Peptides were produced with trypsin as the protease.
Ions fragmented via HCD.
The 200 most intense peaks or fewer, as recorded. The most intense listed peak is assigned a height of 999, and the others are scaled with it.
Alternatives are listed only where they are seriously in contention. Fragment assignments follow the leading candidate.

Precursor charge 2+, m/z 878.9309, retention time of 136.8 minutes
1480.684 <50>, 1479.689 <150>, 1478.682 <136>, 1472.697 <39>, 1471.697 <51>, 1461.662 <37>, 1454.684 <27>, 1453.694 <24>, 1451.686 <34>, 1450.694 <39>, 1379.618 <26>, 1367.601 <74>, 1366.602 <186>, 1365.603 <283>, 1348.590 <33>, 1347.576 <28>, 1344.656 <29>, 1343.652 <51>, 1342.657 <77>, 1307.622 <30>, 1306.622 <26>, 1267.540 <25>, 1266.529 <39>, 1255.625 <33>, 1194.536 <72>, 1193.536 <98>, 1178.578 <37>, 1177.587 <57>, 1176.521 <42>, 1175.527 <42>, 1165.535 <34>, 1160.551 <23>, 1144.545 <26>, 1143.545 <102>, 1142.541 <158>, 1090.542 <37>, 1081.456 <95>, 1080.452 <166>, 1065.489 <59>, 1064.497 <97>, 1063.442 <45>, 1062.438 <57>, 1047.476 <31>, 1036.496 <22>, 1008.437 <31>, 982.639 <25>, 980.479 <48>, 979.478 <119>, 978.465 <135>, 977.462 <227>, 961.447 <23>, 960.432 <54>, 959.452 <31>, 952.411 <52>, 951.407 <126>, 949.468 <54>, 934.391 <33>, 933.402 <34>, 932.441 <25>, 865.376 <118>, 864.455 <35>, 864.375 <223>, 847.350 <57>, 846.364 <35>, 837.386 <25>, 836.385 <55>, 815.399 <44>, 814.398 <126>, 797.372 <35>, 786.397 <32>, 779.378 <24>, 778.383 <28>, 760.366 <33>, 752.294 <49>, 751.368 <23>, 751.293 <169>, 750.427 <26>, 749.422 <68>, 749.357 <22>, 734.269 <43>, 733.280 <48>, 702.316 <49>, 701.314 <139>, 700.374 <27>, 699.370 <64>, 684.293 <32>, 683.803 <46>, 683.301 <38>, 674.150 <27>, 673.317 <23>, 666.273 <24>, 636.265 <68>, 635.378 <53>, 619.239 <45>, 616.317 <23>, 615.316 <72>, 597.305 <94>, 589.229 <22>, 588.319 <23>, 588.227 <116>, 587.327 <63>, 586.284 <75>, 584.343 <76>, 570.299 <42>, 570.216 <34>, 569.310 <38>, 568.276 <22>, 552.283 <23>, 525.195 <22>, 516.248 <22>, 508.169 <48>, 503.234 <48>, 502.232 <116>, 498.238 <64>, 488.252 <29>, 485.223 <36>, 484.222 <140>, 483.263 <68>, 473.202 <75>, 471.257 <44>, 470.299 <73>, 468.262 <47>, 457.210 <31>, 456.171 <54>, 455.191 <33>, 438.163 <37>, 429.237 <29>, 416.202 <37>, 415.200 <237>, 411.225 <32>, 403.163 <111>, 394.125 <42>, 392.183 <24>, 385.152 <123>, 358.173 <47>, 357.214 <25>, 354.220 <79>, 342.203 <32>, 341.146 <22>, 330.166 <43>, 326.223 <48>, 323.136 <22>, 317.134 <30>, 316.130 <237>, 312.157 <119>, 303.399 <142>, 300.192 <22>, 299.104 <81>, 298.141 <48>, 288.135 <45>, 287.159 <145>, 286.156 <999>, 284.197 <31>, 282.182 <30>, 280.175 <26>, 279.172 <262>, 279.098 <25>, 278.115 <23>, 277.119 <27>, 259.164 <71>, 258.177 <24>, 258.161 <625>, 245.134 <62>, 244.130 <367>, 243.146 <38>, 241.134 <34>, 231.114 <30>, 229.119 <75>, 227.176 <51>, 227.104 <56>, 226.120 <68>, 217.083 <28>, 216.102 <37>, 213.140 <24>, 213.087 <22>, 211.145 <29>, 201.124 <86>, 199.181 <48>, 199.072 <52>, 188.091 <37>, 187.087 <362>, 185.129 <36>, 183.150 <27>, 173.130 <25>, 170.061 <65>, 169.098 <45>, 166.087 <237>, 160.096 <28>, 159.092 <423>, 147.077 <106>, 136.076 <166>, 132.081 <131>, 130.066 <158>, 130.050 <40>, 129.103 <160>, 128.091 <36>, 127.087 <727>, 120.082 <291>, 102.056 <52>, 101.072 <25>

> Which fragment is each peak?
b2 at 286.156, a2 at 258.161, immonium W at 159.092, immonium F at 120.082, b11 at 1365.603, y2 at 279.172, y1 at 166.087, b3 at 415.200, b11 iso1 at 1366.602, immonium Y at 136.076, y9 at 1142.541, b12 iso1 at 1479.689, b2 iso1 at 287.159, b4-H2O at 484.222, b12 at 1478.682, WES-H2O internal at 385.152, ESL-H2O internal at 312.157, b4 at 502.232, WES internal at 403.163, y9 iso1 at 1143.545, b5-H2O at 597.305, y11 at 1342.657, DDNK internal at 473.202, b11 iso2 at 1367.601, KDLL internal at 470.299, b5 at 615.316, a2 iso1 at 259.164, y6 at 749.422, y5 at 635.378, immonium E at 102.056, y12 at 1471.697, y11 iso1 at 1343.652, b12 iso2 at 1480.684, YDDN internal at 508.169, b4 iso1 at 503.234, DNK internal at 358.173, b11++ iso1 at 683.803, NKDL internal at 471.257, ESL internal at 330.166, YDD internal at 394.125, a12 at 1450.694, y12 iso1 at 1472.697, b11++ at 683.301, b12-NH3 at 1461.662, b3 iso1 at 416.202, b4-H2O iso1 at 485.223, y7 at 864.455, a12 iso1 at 1451.686, y10 at 1255.625, b6-H2O at 760.366, DLL internal at 342.203, b8 at 1008.437, y11 iso2 at 1344.656, b6 at 778.383, immonium W iso1 at 160.096, y12-NH3 at 1454.684, y6 iso1 at 750.427, y2 iso1 at 280.175, y9 iso2 at 1144.545, KDL internal at 357.214, LYD internal at 392.183, y12-H2O at 1453.694, b5 iso1 at 616.317, WESL internal at 516.248

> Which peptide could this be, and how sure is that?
{"VWESLYDDNKDLLF": 0.99}

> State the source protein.
Carboxylic ester hydrolase (alpha-Est7, Q9VIB5), residues 559 to 572.